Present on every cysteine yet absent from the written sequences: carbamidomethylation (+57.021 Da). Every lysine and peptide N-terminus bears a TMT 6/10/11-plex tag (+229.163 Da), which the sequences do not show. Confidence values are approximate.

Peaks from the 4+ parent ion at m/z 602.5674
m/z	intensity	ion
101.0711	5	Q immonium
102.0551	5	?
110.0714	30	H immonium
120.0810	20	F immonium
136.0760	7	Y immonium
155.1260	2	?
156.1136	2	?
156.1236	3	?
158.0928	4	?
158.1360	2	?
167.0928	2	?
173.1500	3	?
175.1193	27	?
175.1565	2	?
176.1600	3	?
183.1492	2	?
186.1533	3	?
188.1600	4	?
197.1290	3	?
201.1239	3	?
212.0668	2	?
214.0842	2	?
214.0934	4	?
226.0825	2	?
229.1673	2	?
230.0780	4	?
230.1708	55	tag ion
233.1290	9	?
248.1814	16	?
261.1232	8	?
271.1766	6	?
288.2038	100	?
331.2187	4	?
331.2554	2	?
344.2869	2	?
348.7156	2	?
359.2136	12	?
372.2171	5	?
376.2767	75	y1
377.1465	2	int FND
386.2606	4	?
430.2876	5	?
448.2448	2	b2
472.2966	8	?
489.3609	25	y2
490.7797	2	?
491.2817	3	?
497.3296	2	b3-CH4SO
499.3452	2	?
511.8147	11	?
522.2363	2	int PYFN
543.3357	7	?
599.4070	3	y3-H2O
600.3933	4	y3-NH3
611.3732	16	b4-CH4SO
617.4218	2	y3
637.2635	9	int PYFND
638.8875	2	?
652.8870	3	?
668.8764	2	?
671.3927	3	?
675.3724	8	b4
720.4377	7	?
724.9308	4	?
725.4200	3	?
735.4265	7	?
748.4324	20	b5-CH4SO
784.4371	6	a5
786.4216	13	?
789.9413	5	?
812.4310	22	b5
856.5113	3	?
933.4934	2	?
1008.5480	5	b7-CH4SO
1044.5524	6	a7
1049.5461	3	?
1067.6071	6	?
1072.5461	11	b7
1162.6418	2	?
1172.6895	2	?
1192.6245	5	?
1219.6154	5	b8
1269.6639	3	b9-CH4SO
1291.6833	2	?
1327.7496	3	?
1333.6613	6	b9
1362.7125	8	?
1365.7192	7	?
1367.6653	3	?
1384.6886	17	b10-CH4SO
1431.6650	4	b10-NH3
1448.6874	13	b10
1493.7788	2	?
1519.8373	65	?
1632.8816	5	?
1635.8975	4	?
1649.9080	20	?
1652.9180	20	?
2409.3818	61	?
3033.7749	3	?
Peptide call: M(ox)ALNHPYFNDLDNQIK
ID confidence: very strong, 99%
Mods: oxidation on M1
Molecular formula: C102[13C]8H169N25[15N]2O31S
Mass error: -0.1 ppm
From protein: Cyclin-dependent kinase 1 (CDK1, P06493)
Residues: 280-295
Measured neutral mass: 2406.240 Da

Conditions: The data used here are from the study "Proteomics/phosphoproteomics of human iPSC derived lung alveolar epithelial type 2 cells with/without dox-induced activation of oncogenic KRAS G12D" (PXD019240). The sample derives from Homo sapiens. Experimental condition: strain: iPSC line with NKX2-1 GFP and SFTPC tdTomato reporters; material: iPSC-derived alveolar epithelial type 2 cells; genotype: doxycycline-inducible KRAS G12D in AAVS1; extract: whole proteome; tmt mix: doxycycline vs vehicle. Peptides were generated by digestion with trypsin. Measured on Q Exactive HF-X. Fragments with a clear isotope pattern were recalculated as singly charged ions.